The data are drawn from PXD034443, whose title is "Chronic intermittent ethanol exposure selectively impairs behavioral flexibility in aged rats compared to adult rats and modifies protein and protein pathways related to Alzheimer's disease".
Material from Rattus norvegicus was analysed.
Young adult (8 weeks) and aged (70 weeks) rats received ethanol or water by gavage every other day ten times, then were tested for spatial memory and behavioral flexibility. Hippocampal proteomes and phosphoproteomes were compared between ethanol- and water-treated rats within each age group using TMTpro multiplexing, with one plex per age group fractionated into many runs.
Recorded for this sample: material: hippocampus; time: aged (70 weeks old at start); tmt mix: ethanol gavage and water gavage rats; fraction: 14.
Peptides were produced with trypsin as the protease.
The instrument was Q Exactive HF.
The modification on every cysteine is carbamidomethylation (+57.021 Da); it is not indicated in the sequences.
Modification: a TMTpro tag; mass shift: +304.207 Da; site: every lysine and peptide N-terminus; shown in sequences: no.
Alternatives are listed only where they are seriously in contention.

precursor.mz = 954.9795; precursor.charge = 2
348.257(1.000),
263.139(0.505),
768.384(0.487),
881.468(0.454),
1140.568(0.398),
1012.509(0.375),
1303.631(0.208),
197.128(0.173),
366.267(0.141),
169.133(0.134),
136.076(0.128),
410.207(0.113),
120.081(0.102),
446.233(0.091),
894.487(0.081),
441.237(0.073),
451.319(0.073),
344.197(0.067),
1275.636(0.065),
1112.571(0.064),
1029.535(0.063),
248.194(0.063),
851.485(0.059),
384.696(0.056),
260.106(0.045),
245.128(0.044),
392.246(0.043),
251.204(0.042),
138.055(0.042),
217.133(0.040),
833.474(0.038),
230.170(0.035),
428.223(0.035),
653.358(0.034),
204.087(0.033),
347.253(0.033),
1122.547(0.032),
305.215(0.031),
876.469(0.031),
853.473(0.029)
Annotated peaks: {"y2 +PF": 263.139, "y3 +F": 410.207, "b1 +S": 392.246, "b3 +FN": 653.358, "b4 +D": 768.384, "b5 +L": 881.468, "b6 +M": 1012.509, "b7 +Q": 1140.568, "b8 +Y": 1303.631, "y2-H2O": 245.128, "b7-H2O": 1122.547, "a5": 853.473, "a7": 1112.571, "a8": 1275.636, "int PV-CO": 169.133, "int PV": 197.128, "int MQ": 260.106, "int PVF": 344.197, "Imm-F": 120.081, "Imm-Y": 136.076, "whole tag": 305.215}
Candidate: SFNDLMQYPVFPF
Est. probability: 0.99
Modified residues: only the fixed ones
Error: -0.4 ppm
Intensity explained: 63%
Backbone bonds with an ion: 9 of 12
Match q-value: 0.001
Peptide ends: one end was not made by the enzyme
Order taken from the database: F2-N3, P9-V10, P12-F13